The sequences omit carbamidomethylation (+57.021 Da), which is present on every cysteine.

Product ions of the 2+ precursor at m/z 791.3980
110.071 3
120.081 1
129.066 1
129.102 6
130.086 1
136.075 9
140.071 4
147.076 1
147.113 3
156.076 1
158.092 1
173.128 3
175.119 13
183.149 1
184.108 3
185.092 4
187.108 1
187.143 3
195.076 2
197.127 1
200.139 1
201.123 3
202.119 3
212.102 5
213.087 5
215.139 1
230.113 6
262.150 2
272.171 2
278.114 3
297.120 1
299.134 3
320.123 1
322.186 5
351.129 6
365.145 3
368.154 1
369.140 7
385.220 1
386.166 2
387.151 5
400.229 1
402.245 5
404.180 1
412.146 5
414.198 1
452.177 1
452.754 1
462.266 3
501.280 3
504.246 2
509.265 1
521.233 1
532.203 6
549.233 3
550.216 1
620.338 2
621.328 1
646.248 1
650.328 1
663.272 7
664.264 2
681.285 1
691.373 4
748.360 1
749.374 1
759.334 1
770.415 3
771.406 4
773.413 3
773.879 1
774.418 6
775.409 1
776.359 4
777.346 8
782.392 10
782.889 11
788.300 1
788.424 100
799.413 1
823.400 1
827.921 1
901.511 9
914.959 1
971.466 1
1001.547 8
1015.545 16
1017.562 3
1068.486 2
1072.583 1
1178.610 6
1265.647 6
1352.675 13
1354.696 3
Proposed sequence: QTSSYNIPASASISR (prob. 0.99)
Modified residues: none
Calculated monoisotopic mass: 1580.7794 Da
Error: +1.3 ppm
Explained intensity: 68%
Cleavages seen: 11 of 14
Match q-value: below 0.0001
Protein: Plexin-A2 (Plxna2, P70207)
Location: 1601-1615
Taxon: Mus musculus
Observed mass: 1580.781 Da
Order not shown by the fragments: Q1-T2, S10-A11, S12-I13
Peak assignments:
| m/z | ion |
|---|---|
| 175.119 | y1 |
| 262.150 | y2 |
| 462.266 | y4 |
| 620.338 | y6 |
| 691.373 | y7 |
| 788.424 | y8 |
| 901.511 | y9 |
| 1015.545 | y10 |
| 1178.610 | y11 |
| 1265.647 | y12 |
| 1352.675 | y13 |
| 230.113 | b2 |
| 404.180 | b4 |
| 681.285 | b6 |
| 158.092 | y1-17 |
| 770.415 | y8-18 |
| 771.406 | y8-17 |
| 212.102 | b2-18 |
| 213.087 | b2-17 |
| 299.134 | b3-18 |
| 386.166 | b4-18 |
| 387.151 | b4-17 |
| 549.233 | b5-18 |
| 550.216 | b5-17 |
| 663.272 | b6-18 |
| 664.264 | b6-17 |
| 776.359 | b7-18 |
| 777.346 | b7-17 |
| 202.119 | a2 |
| 782.392 | prec-18^2 |
| 782.889 | prec-17^2 |
| 173.128 | int(SI-28) |
| 201.123 | int(SI) |
| 278.114 | int(YN) |
| 365.145 | int(SYN) |
| 414.198 | int(PASAS) |
| 452.177 | int(SSYN) |
| 136.075 | Imm-Y |

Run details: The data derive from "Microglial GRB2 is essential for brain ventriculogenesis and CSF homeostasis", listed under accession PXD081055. Sample: Mus musculus. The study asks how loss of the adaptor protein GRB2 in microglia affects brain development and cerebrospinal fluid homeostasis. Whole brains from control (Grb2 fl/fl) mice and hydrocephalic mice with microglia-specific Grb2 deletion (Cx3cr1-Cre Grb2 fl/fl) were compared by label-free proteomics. Experimental condition: material: whole brain; genotype: microglia-specific Grb2 knockout (Cx3cr1-Cre Grb2 fl/fl); health: hydrocephalus. The proteins were cleaved with trypsin. Mass spectrometer: Q Exactive Plus. Fragmentation method: HCD.